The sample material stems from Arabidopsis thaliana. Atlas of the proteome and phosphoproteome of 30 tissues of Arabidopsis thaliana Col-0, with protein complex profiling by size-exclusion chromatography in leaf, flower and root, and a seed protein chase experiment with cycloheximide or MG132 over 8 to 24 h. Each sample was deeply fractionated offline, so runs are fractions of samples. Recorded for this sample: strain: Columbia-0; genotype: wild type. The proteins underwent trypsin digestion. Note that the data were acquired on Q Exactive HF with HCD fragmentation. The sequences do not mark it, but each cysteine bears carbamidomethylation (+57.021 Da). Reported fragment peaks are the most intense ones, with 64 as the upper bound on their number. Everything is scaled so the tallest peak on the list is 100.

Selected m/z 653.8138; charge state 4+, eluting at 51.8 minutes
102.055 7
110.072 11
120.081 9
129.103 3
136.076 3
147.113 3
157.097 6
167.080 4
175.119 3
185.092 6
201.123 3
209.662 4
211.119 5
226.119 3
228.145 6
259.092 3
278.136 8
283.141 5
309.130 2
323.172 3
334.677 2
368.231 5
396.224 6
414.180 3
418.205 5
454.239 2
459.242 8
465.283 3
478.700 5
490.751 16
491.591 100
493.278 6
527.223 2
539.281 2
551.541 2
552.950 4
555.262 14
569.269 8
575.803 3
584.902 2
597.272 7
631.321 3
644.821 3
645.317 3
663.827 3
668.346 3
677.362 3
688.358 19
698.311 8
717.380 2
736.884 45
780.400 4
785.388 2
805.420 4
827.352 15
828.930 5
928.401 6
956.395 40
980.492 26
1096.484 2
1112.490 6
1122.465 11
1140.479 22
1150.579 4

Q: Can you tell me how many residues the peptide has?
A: 24 residues in total.

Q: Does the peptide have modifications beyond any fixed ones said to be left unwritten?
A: None to report.

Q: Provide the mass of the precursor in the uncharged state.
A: Applying (m/z − 1.00728) × 4 yields 2611.226 Da.

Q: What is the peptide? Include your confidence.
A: ARPEDEEEPSPPQGLPGSAIHNER, very high

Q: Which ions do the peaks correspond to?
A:
102.055  immonium E
110.072  immonium H
157.097  internal PS-CO
167.080  internal PS-H2O
175.119  y1
185.092  internal PS
211.119  b2-NH3
226.119  internal PQ
228.145  b2
259.092  internal EE
278.136  y4 2+
283.141  internal PQG
323.172  internal PPQ
334.677  y5 2+
396.224  internal PQGL
414.180  b7 2+
418.205  y3
454.239  b4
459.242  y13 3+
478.700  b8 2+
490.751  y9 2+
491.591  y14 3+
493.278  internal PPQGL
527.223  b9 2+
552.950  y16 3+
555.262  y4
569.269  b5
575.803  y11 2+
631.321  y12-NH3 2+
668.346  y5
688.358  y13 2+
698.311  b6
736.884  y14 2+
780.400  y15 2+
827.352  b7
828.930  y16 2+
928.401  a8
956.395  b8
980.492  y9
1112.490  a10
1122.465  b10-H2O
1140.479  b10

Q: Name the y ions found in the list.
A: y1, y3, y4, y5, y9, y11, y13, y14, y15 and y16.

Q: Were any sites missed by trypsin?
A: Missed cleavages: none.